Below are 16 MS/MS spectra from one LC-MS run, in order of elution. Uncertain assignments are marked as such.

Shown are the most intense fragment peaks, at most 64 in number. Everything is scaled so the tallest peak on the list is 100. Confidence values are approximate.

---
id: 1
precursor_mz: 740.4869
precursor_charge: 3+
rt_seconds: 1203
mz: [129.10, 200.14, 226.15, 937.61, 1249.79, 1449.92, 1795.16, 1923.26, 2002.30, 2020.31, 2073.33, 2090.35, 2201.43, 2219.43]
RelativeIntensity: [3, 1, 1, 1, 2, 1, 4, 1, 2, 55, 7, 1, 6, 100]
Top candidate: AKPKSGKPKVTKAKKAAPKKK (0.90)
Calculated monoisotopic mass: 2218.4365 Da | Share of listed intensity explained: 94% | Backbone bonds with an ion: 5 of 20 | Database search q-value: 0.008 | Taxon: Homo sapiens | Order taken from the database: A1-K2, S5-K14, K15-K20
Explained peaks: 129.10 -> y1-H2O+, 200.14 -> b2+, 1449.92 -> b14+, 1795.16 -> y17+, 1923.26 -> y18+, 2002.30 -> y19-H2O+, 2020.31 -> y19+, 2073.33 -> b20+, 2219.43 -> precursor+

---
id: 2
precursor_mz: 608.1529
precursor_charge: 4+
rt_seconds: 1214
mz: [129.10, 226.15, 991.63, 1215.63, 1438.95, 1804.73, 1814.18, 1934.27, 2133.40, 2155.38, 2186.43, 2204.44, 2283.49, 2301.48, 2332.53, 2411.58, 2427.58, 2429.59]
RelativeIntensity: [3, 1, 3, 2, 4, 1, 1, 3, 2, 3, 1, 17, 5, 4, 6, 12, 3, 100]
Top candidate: PKAAKPKAAKPKAAKAKKAAAKKK (0.75); else KPKAAKPKAAKPKAAKAKKAAAKK (0.15)
Another sequence also explains some of the peaks.
Explained peaks for the first candidate: 129.10 -> y1-H2O+, 226.15 -> b2+, 991.63 -> b10+, 1438.95 -> y14+, 1814.18 -> b18+, 1934.27 -> y19+, 2133.40 -> y21+, 2155.38 -> b22+, 2204.44 -> y22+, 2283.49 -> b23+, 2332.53 -> y23+, 2429.59 -> precursor+

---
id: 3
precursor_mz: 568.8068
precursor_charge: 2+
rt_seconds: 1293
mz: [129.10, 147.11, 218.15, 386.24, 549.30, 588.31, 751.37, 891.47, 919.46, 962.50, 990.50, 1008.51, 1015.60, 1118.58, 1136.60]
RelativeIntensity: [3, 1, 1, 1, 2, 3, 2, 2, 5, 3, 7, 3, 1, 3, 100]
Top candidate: STRKDYPAAK (0.90)
Calculated monoisotopic mass: 1135.5986 Da | Share of listed intensity explained: 95% | Backbone bonds with an ion: 4 of 9 | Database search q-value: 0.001 | Taxon: Homo sapiens | Order taken from the database: S1-D5, P7-A8
Explained peaks: 129.10 -> y1-H2O+, 147.11 -> y1+, 218.15 -> y2+, 386.24 -> y4+, 549.30 -> y5+, 588.31 -> b5+, 751.37 -> b6+, 891.47 -> a8+, 919.46 -> b8+, 962.50 -> a9+, 990.50 -> b9+, 1136.60 -> precursor+

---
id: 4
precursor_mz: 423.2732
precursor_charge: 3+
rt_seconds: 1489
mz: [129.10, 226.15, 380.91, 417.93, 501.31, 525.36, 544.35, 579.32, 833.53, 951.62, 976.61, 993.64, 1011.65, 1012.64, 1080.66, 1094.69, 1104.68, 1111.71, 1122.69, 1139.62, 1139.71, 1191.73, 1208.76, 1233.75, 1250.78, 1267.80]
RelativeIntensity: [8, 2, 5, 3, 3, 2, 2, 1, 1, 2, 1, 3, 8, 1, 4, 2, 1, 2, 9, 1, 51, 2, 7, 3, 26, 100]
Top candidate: RVLRQALRQK (0.90)
Calculated monoisotopic mass: 1266.7997 Da | Share of listed intensity explained: 48% | Backbone bonds with an ion: 4 of 9 | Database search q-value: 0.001 | Order taken from the database: L3-R4, Q5-R8, Q9-K10
Explained peaks: 129.10 -> y1-H2O+, 525.36 -> b4+, 976.61 -> b8-NH3+, 993.64 -> b8+, 1012.64 -> y8+, 1094.69 -> y9-NH3+, 1104.68 -> b9-NH3+, 1111.71 -> y9+, 1267.80 -> precursor+

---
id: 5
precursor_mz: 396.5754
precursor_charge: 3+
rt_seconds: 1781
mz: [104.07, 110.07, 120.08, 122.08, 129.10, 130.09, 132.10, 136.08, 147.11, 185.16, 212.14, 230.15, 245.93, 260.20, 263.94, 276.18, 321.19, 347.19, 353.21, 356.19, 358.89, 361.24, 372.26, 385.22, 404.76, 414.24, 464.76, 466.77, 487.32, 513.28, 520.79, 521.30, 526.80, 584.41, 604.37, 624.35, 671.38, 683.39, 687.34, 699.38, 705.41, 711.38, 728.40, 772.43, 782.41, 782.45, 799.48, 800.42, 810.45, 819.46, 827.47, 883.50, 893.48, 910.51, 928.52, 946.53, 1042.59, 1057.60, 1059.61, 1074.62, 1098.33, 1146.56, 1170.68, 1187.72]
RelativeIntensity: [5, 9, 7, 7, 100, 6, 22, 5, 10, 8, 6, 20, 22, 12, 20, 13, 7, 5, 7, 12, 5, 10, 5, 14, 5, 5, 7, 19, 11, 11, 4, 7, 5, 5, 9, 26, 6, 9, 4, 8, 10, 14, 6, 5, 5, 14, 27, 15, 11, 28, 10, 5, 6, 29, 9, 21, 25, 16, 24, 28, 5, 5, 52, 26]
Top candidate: KIRQDSVTKL (0.99)
Calculated monoisotopic mass: 1186.7034 Da | Share of listed intensity explained: 33% | Backbone bonds with an ion: 7 of 9 | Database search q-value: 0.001 | Taxon: Homo sapiens | Order taken from the database: R3-D5
Explained peaks: 132.10 -> y1+, 260.20 -> y2+, 321.19 -> b5++, 356.19 -> b6-NH3++, 361.24 -> y3+, 414.24 -> b7++, 464.76 -> b8++, 513.28 -> int. IRQD, 624.35 -> b5-NH3+, 711.38 -> b6-NH3+, 728.40 -> b6+, 799.48 -> a7+, 810.45 -> b7-NH3+, 827.47 -> b7+, 910.51 -> b8-H2O+, 928.52 -> b8+, 946.53 -> y8+, 1042.59 -> y9-NH3+, 1059.61 -> y9+

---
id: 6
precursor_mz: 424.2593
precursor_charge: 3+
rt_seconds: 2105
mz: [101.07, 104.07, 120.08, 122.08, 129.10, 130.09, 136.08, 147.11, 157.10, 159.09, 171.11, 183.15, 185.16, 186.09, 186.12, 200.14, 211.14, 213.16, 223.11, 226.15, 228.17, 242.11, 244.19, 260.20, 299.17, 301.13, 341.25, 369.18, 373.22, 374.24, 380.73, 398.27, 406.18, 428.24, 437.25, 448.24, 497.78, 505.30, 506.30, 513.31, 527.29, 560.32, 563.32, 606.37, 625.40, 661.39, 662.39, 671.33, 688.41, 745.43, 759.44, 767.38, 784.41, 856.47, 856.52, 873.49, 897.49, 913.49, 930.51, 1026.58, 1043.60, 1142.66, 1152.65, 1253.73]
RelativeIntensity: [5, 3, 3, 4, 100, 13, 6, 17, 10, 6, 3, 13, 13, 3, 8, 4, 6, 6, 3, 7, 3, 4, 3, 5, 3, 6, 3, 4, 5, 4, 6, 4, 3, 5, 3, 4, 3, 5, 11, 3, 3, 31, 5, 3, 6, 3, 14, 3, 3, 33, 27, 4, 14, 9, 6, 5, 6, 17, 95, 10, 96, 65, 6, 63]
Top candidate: KVLGQGKWNLK (0.99)
Calculated monoisotopic mass: 1269.7557 Da | Share of listed intensity explained: 70% | Backbone bonds with an ion: 10 of 10 | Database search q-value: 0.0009 | Taxon: Homo sapiens | Order taken from the database: none
Explained peaks: 101.07 -> immonium Q, 129.10 -> y1-H2O+, 130.09 -> y1-NH3+, 147.11 -> y1+, 159.09 -> immonium W, 171.11 -> int. LG, 185.16 -> int. VL-CO, 186.09 -> int. GQ, 186.12 -> int. GK, 211.14 -> b2-NH3+, 213.16 -> int. VL, 228.17 -> b2+, 260.20 -> y2+, 299.17 -> int. LGQ, 301.13 -> int. WN, 341.25 -> b3+, 373.22 -> y6++, 374.24 -> y3+, 398.27 -> b4+, 437.25 -> y7++, 497.78 -> b9-NH3++, 560.32 -> y4+, 563.32 -> y10-NH3++, 688.41 -> y5+, 745.43 -> y6+, 856.47 -> y7-NH3+, 873.49 -> y7+, 913.49 -> y8-NH3+, 930.51 -> y8+, 1026.58 -> y9-NH3+, 1043.60 -> y9+, 1142.66 -> y10+

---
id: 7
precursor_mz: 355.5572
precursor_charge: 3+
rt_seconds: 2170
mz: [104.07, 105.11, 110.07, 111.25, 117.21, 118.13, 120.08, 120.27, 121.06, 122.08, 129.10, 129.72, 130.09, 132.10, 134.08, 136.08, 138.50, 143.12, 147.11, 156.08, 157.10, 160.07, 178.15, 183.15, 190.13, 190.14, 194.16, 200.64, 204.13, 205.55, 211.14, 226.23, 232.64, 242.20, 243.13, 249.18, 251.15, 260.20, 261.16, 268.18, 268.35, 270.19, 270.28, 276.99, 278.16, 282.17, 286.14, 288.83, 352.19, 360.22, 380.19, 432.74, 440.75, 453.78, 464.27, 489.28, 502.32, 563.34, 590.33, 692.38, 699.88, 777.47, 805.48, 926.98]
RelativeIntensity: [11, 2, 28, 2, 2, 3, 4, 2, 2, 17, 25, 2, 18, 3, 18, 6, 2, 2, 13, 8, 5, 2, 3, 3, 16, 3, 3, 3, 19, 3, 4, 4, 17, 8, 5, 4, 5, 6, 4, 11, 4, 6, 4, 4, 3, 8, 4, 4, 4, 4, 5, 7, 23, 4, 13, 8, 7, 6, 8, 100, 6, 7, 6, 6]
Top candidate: RLHGVELLK (0.99)
Calculated monoisotopic mass: 1063.6502 Da | Share of listed intensity explained: 54% | Backbone bonds with an ion: 7 of 8 | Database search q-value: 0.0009 | Taxon: Homo sapiens | Order taken from the database: R1-L2
Explained peaks: 110.07 -> immonium H, 129.10 -> y1-H2O+, 130.09 -> y1-NH3+, 147.11 -> y1+, 157.10 -> int. GV, 204.13 -> b3++, 232.64 -> b4++, 242.20 -> a2+, 243.13 -> int. EL, 251.15 -> int. LH, 260.20 -> y2+, 270.19 -> b2+, 282.17 -> b5++, 286.14 -> int. GVE, 464.27 -> b4+, 502.32 -> y4+, 563.34 -> b5+, 692.38 -> b6+

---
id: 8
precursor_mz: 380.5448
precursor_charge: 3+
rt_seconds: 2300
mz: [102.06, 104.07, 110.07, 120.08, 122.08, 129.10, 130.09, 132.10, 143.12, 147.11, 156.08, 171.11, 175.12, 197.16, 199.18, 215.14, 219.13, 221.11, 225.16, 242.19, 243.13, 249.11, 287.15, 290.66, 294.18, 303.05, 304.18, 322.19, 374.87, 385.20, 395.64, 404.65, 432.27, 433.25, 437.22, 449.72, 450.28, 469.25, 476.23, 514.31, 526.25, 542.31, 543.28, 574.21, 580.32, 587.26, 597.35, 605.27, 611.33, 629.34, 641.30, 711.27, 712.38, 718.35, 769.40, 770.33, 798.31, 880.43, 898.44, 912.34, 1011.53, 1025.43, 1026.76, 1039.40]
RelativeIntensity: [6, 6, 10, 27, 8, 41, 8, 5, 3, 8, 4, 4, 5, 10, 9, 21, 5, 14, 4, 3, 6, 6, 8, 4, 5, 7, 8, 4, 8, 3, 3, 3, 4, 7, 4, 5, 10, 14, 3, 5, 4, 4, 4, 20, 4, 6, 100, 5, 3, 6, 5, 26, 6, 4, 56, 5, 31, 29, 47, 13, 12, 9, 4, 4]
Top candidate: KLEGDFRFK (0.99)
Calculated monoisotopic mass: 1138.6135 Da | Share of listed intensity explained: 61% | Backbone bonds with an ion: 8 of 8 | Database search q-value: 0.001 | Taxon: Homo sapiens | Order taken from the database: none
Explained peaks: 102.06 -> immonium E, 120.08 -> immonium F, 129.10 -> y1-H2O+, 130.09 -> y1-NH3+, 147.11 -> y1+, 215.14 -> int. LE-CO, 225.16 -> b2-NH3+, 242.19 -> b2+, 243.13 -> int. LE, 290.66 -> y4-NH3++, 294.18 -> y2+, 304.18 -> int. FR, 374.87 -> precursor-NH3+++, 385.20 -> y6++, 432.27 -> y3-H2O+, 433.25 -> y3-NH3+, 449.72 -> y7++, 450.28 -> y3+, 476.23 -> int. GDFR, 526.25 -> b5-NH3+, 543.28 -> b5+, 580.32 -> y4-NH3+, 597.35 -> y4+, 712.38 -> y5+, 769.40 -> y6+, 880.43 -> y7-H2O+, 898.44 -> y7+, 1011.53 -> y8+

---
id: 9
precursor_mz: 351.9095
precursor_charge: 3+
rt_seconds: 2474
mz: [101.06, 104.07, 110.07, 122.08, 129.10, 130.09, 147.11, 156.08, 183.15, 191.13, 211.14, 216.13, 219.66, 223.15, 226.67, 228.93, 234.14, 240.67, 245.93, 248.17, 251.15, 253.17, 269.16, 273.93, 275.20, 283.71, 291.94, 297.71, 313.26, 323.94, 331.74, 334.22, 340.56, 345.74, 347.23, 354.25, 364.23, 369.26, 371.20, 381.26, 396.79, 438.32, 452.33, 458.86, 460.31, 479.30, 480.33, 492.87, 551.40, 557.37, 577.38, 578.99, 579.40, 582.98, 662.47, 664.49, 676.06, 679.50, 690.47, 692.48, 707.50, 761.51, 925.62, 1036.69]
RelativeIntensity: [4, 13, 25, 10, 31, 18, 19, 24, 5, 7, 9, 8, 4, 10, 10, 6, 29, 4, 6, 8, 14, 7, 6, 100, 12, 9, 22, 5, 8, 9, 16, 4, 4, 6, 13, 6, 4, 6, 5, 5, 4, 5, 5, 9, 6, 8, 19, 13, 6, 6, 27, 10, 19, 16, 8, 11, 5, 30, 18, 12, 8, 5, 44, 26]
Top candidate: KLRVPILSK (0.98)
Calculated monoisotopic mass: 1052.7070 Da | Share of listed intensity explained: 37% | Backbone bonds with an ion: 6 of 8 | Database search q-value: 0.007 | Taxon: Homo sapiens | Order taken from the database: L2-V4
Explained peaks: 129.10 -> y1-H2O+, 130.09 -> y1-NH3+, 147.11 -> y1+, 191.13 -> b3-NH3++, 216.13 -> y2-H2O+, 234.14 -> y2+, 240.67 -> b4-NH3++, 297.71 -> b5++, 345.74 -> b6-NH3++, 347.23 -> y3+, 354.25 -> b6++, 369.26 -> int. LRV, 381.26 -> b3-NH3+, 460.31 -> y4+, 480.33 -> b4-NH3+, 557.37 -> y5+, 577.38 -> b5-NH3+, 679.50 -> a6+, 690.47 -> b6-NH3+, 707.50 -> b6+, 925.62 -> y8+

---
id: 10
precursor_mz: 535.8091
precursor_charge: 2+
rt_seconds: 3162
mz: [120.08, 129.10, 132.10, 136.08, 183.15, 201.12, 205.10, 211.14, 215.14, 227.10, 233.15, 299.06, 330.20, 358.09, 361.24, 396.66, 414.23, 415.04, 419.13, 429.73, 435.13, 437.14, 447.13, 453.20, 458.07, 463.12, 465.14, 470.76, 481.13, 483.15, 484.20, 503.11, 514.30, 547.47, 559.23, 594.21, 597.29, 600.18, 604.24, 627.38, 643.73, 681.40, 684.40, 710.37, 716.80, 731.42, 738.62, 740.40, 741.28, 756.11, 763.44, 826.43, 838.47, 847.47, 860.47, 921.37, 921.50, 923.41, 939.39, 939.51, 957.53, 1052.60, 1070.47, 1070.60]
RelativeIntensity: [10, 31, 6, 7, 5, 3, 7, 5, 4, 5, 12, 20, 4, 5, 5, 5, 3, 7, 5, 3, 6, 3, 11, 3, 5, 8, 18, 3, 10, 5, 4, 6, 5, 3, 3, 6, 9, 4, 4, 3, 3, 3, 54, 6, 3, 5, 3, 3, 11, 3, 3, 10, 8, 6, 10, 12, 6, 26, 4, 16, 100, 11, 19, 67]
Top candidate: LPEQEIKTL (0.99)
Calculated monoisotopic mass: 1069.6019 Da | Share of listed intensity explained: 41% | Backbone bonds with an ion: 7 of 8 | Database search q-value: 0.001 | Taxon: Homo sapiens | Order taken from the database: Q4-E5
Explained peaks: 132.10 -> y1+, 183.15 -> a2+, 211.14 -> b2+, 215.14 -> y2-H2O+, 233.15 -> y2+, 361.24 -> y3+, 470.76 -> y8-NH3++, 484.20 -> int. PEQE, 597.29 -> b5+, 710.37 -> b6+, 731.42 -> y6+, 838.47 -> b7+, 860.47 -> y7+, 921.50 -> b8-H2O+, 939.51 -> b8+, 957.53 -> y8+, 1070.60 -> precursor+
Probably mixed in: FPEDHDPTI (2+), giving 330.20 -> y3+, 741.28 -> b6+, 923.41 -> y8+, 939.39 -> b8+

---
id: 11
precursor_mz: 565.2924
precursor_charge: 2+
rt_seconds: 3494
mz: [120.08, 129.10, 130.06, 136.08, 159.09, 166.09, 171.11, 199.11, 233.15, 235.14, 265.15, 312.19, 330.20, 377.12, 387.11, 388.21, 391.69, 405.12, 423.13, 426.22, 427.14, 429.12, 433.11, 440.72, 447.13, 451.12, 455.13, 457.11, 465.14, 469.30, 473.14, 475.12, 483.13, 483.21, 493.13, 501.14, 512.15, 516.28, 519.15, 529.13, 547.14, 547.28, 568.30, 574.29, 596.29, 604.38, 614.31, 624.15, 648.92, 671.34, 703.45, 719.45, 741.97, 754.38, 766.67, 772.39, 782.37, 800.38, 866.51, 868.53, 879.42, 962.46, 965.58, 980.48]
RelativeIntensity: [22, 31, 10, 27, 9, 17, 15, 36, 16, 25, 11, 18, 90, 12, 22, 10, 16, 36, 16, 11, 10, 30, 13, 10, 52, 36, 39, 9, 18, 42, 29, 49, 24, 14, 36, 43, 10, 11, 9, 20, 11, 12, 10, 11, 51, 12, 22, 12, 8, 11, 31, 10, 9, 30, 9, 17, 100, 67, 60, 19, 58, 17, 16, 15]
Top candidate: EPHHIWPTL (0.90)
Calculated monoisotopic mass: 1128.5716 Da | Share of listed intensity explained: 36% | Backbone bonds with an ion: 3 of 8 | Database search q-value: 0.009 | Taxon: Homo sapiens | Order taken from the database: E1-I5, T8-L9
Explained peaks: 159.09 -> immonium W, 199.11 -> a2+, 233.15 -> y2+, 312.19 -> y3-H2O+, 330.20 -> y3+, 388.21 -> int. HHI, 391.69 -> b6-H2O++, 483.21 -> b4-H2O+, 516.28 -> y4+, 574.29 -> int. HHIW, 596.29 -> b5-H2O+, 614.31 -> b5+, 671.34 -> int. PHHIW, 772.39 -> a6+, 782.37 -> b6-H2O+, 800.38 -> b6+, 879.42 -> b7-H2O+, 980.48 -> b8-H2O+

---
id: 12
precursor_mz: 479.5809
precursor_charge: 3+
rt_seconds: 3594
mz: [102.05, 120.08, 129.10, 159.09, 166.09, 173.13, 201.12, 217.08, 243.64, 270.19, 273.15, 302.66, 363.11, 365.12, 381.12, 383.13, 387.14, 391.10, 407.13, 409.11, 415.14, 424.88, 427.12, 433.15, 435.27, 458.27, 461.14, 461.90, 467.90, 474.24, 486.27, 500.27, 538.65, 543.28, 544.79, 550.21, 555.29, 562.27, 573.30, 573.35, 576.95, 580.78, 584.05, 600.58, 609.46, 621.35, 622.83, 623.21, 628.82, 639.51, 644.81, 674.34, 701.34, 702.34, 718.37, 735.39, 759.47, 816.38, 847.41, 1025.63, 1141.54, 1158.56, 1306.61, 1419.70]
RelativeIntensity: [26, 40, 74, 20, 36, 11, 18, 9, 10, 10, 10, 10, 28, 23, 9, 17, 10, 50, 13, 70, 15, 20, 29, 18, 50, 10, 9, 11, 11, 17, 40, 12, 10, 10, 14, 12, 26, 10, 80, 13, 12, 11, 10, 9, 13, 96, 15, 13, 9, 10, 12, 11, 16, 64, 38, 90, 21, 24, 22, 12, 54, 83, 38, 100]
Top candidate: IRSESENWRIF (0.99)
Calculated monoisotopic mass: 1435.7208 Da | Share of listed intensity explained: 52% | Backbone bonds with an ion: 8 of 10 | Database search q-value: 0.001 | Taxon: Homo sapiens | Order taken from the database: I1-R2, S3-E4
Explained peaks: 102.05 -> immonium E, 120.08 -> immonium F, 159.09 -> immonium W, 166.09 -> y1+, 217.08 -> int. SE, 243.64 -> b4++, 270.19 -> b2+, 302.66 -> y4-NH3++, 435.27 -> y3+, 458.27 -> a4+, 486.27 -> b4+, 555.29 -> b5-H2O+, 573.30 -> b5+, 621.35 -> y4+, 674.34 -> a6+, 702.34 -> b6+, 718.37 -> y5-NH3+, 735.39 -> y5+, 816.38 -> b7+, 847.41 -> y6-NH3+, 1141.54 -> b9-NH3+, 1158.56 -> b9+, 1306.61 -> y10-NH3+

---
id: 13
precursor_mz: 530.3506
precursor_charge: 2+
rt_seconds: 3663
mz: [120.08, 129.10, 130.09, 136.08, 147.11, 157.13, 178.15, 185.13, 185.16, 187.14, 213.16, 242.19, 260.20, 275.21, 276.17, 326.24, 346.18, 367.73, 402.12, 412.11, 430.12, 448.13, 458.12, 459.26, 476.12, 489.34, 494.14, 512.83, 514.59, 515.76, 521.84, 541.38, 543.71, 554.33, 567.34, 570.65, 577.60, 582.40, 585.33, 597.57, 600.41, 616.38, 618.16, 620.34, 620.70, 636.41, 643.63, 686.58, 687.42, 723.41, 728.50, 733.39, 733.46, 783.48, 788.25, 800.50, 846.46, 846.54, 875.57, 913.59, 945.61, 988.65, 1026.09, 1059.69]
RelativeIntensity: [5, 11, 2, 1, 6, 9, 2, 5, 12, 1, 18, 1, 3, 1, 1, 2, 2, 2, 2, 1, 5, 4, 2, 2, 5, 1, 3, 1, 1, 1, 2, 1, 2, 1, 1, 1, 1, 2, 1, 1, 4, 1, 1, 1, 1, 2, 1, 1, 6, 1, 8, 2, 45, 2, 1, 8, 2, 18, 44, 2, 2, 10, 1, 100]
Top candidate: ALFKNLLLK (0.99)
Calculated monoisotopic mass: 1058.6852 Da | Share of listed intensity explained: 58% | Backbone bonds with an ion: 7 of 8 | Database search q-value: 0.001 | Taxon: Homo sapiens | Order taken from the database: N5-L6
Explained peaks: 120.08 -> immonium F, 129.10 -> y1-H2O+, 130.09 -> y1-NH3+, 147.11 -> y1+, 157.13 -> a2+, 185.13 -> b2+, 242.19 -> y2-H2O+, 260.20 -> y2+, 521.84 -> precursor-NH3++, 600.41 -> y5+, 687.42 -> b6+, 728.50 -> y6+, 783.48 -> b7-NH3+, 800.50 -> b7+, 875.57 -> y7+, 913.59 -> b8+, 988.65 -> y8+, 1059.69 -> precursor+

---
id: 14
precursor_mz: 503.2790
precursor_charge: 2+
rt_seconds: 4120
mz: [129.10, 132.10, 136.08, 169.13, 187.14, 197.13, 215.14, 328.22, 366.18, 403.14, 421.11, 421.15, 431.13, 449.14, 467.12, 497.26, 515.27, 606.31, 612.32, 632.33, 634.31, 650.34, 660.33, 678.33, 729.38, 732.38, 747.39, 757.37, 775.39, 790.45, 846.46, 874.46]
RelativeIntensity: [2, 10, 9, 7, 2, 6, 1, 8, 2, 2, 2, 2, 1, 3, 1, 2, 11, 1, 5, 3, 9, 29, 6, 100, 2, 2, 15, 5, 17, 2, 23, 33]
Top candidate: ARWTYPVL (0.98)
Calculated monoisotopic mass: 1004.5444 Da | Share of listed intensity explained: 87% | Backbone bonds with an ion: 4 of 7 | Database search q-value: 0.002 | Taxon: Homo sapiens | Order taken from the database: A1-T4
Explained peaks: 132.10 -> y1+, 136.08 -> immonium Y, 169.13 -> int. PV-CO, 197.13 -> int. PV, 328.22 -> y3+, 497.26 -> b4-H2O+, 515.27 -> b4+, 650.34 -> a5+, 660.33 -> b5-H2O+, 678.33 -> b5+, 747.39 -> a6+, 757.37 -> b6-H2O+, 775.39 -> b6+, 846.46 -> a7+, 874.46 -> b7+

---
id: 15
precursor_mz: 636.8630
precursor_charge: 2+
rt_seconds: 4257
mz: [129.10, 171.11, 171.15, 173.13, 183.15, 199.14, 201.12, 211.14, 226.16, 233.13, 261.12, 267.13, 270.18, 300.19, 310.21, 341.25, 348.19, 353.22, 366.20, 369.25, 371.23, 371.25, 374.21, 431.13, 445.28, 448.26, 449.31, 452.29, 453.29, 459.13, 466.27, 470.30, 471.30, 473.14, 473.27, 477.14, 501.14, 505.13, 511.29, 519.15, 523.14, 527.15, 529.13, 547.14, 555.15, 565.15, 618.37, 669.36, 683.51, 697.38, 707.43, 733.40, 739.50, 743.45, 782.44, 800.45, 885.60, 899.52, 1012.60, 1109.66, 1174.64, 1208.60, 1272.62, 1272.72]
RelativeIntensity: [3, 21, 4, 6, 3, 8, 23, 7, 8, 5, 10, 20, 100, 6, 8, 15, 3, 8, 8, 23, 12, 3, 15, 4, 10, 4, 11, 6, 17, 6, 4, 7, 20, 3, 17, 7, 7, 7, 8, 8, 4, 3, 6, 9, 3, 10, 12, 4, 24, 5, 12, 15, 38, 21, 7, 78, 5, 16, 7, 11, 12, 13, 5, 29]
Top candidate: YPIVPLDGKGTL (0.90)
Calculated monoisotopic mass: 1271.7125 Da | Share of listed intensity explained: 27% | Backbone bonds with an ion: 4 of 11 | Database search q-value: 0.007 | Taxon: Homo sapiens | Order taken from the database: P5-L12
Explained peaks: 233.13 -> a2+, 261.12 -> b2+, 310.21 -> int. PIV, 374.21 -> b3+, 445.28 -> a4+, 473.27 -> b4+, 511.29 -> int. PLDGK, 782.44 -> y8-H2O+, 800.45 -> y8+, 899.52 -> y9+, 1012.60 -> y10+, 1109.66 -> y11+, 1272.72 -> precursor+

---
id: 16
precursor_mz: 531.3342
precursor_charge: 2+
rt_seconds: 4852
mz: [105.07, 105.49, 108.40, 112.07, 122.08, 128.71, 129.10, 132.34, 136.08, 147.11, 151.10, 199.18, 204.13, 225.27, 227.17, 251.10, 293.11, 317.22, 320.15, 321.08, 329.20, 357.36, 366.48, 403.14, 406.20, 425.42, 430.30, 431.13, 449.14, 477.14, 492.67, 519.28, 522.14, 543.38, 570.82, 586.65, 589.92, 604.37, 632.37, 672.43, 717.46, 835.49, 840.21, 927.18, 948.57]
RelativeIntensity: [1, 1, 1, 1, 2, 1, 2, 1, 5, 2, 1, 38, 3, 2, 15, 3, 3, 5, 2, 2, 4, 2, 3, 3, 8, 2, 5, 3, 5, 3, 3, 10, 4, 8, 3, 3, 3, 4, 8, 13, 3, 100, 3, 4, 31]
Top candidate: ILYEILLGK (0.99)
Calculated monoisotopic mass: 1060.6532 Da | Share of listed intensity explained: 78% | Backbone bonds with an ion: 8 of 8 | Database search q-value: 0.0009 | Order taken from the database: none
Explained peaks: 129.10 -> y1-H2O+, 136.08 -> immonium Y, 147.11 -> y1+, 199.18 -> a2+, 204.13 -> y2+, 227.17 -> b2+, 293.11 -> int. YE, 317.22 -> y3+, 406.20 -> int. LYE, 430.30 -> y4+, 519.28 -> b4+, 543.38 -> y5+, 604.37 -> a5+, 632.37 -> b5+, 672.43 -> y6+, 835.49 -> y7+, 948.57 -> y8+

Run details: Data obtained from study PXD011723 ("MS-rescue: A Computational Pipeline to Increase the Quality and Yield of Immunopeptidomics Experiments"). Sample: Homo sapiens. Experimental condition: strain: Jurkat; material: cells; health: T-cell acute lymphoblastic leukemia; treatment: lysis with Triton X-100; dose: 0.113% (w/v); detergent concentration: high relative to critical micelle concentration; extract: HLA class I immunoprecipitation (W6/32); fraction: pooled even fractions. The peptides under study were measured in the absence of a protease digestion step. Instrument = Orbitrap Fusion Lumos.